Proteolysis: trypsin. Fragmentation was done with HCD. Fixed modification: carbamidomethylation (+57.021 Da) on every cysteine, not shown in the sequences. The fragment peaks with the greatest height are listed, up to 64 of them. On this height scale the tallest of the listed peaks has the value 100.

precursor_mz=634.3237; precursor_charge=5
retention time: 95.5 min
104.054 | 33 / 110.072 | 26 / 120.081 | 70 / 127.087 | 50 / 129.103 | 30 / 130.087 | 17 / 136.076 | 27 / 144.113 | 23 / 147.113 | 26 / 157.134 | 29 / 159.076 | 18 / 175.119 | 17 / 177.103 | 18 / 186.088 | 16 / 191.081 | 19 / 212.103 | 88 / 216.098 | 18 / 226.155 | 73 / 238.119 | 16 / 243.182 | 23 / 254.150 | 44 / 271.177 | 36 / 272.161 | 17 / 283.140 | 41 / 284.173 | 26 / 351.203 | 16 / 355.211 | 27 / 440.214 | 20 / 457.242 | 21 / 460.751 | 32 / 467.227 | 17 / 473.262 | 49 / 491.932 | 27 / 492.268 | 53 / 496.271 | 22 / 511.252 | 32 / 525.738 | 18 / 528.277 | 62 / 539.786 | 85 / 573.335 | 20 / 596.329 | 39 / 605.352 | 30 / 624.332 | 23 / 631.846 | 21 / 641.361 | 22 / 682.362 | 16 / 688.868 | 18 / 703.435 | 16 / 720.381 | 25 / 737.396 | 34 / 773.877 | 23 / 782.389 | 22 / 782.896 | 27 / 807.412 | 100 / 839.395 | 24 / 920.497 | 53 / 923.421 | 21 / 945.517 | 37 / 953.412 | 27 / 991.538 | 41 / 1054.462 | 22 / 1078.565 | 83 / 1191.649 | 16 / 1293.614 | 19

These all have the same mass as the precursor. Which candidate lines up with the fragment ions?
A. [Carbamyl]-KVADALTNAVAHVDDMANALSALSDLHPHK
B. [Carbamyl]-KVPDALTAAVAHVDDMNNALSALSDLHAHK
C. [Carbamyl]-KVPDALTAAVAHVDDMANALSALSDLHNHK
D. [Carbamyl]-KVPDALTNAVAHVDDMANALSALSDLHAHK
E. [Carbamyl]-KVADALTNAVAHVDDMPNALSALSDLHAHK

E
Count of matched b and y ions: 9 for A, 18 for B, 3 for C, 18 for D and 24 for E.

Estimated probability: 99%
Labelled peaks: imm. M 104.054, imm. H 110.072, b2-18(2+) 127.087, y1-18 129.103, y1-17 130.087, a1 144.113, y1 147.113, SA internal 159.076, NA internal 186.088, PN internal 212.103, TN internal 216.098, a2 243.182, b2-17 254.150, b2 271.177, ALS internal 272.161, PNA internal 283.140, y2 284.173, y3 355.211, b4-17 440.214, b4 457.242, y8(2+) 460.751, y14(3+) 491.932, y4 492.268, y9(2+) 496.271, b5-17 511.252, b5 528.277, y10(2+) 539.786, y11(2+) 596.329, y5 605.352, b6-17 624.332, y12(2+) 631.846, b6 641.361, y13(2+) 688.868, y6 720.381, y14(2+) 737.396, b15-17(2+) 773.877, b15(2+) 782.389, b15(2+) isotope 782.896, y7 807.412, b16-17(2+) 839.395, y8 920.497, y9 991.538, y10 1078.565, y11 1191.649